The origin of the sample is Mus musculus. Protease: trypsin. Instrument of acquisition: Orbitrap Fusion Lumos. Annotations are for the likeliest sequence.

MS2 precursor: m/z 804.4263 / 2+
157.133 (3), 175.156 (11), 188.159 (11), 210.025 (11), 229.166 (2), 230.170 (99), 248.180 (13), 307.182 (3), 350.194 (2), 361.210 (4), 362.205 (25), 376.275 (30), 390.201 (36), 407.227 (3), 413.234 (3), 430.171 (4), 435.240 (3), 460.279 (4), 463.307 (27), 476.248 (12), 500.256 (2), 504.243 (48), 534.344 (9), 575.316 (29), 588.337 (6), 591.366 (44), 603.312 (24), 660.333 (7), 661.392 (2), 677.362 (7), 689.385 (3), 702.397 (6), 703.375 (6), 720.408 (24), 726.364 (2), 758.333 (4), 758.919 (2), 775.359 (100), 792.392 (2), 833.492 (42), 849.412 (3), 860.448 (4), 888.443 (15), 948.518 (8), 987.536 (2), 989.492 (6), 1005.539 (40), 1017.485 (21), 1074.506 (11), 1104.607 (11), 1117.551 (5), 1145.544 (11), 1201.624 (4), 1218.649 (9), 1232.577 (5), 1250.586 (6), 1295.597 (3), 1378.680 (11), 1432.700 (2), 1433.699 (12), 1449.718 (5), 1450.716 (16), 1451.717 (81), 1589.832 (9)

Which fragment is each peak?
230.170 (whole tag); 362.205 (a1); 376.275 (y1); 390.201 (b1); 463.307 (y2); 476.248 (a2); 504.243 (b2); 534.344 (y3); 575.316 (a3); 591.366 (y4); 603.312 (b3); 660.333 (b4); 702.397 (y5-H2O); 703.375 (y5-NH3); 720.408 (y5); 758.333 (b5-NH3); 775.359 (b5); 833.492 (y6); 860.448 (a6); 888.443 (b6); 948.518 (y7); 987.536 (y8-H2O); 989.492 (a7); 1005.539 (y8); 1017.485 (b7); 1074.506 (b8); 1104.607 (y9); 1117.551 (a9); 1145.544 (b9); 1201.624 (y10-NH3); 1218.649 (y10); 1232.577 (b10)

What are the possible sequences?
1) [TMT6plex]-C[Carbamidomethyl]NVGDIEGASK[TMT6plex]	near certain